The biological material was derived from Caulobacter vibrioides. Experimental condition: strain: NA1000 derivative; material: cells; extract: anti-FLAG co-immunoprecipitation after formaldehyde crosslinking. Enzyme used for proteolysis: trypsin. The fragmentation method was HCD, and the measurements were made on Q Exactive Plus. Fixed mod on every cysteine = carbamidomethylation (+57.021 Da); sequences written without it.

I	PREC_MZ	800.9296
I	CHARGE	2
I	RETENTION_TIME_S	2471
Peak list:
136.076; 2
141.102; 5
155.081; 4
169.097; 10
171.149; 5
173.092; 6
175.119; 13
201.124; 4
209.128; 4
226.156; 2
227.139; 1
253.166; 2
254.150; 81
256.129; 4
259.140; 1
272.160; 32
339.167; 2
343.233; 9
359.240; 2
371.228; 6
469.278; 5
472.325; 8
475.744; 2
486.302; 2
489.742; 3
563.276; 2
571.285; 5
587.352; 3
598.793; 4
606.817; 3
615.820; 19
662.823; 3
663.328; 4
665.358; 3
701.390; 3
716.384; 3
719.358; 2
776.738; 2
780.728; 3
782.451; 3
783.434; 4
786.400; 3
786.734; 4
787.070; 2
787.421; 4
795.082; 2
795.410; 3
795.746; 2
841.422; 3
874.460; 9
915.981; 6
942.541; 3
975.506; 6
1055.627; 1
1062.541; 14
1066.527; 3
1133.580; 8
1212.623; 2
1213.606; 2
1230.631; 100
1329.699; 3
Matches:
1) ATVVPASTSAEDILAR (confidence 99%)
Modified residues: none; Elemental formula: C68H117N19O25; Calculated monoisotopic mass: 1599.8468 Da; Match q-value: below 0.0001; Source protein: Carbamoyl phosphate synthase small chain (carA, Q9A4J7); Protein positions: 225-240; Species: Caulobacter vibrioides; Precursor neutral mass: 1599.845 Da; Residues whose order the peaks leave open: A1-T2, A10-E11, L14-A15
Peak identities: int PA-CO 141.102; b2-H2O 155.081; int PA 169.097; b2 173.092; y1 175.119; int TV 201.124; b3-H2O 254.150; int PAS 256.129; b3 272.160; a4 343.233; y3 359.240; b4 371.228; y4 472.325; y5 587.352; y12-H2O^2 606.817; y12^2 615.820; y13^2 665.358; y7 787.421; y8 874.460; y9 975.506; y10 1062.541; y11 1133.580; y12-H2O 1212.623; y12-NH3 1213.606; y12 1230.631; y13 1329.699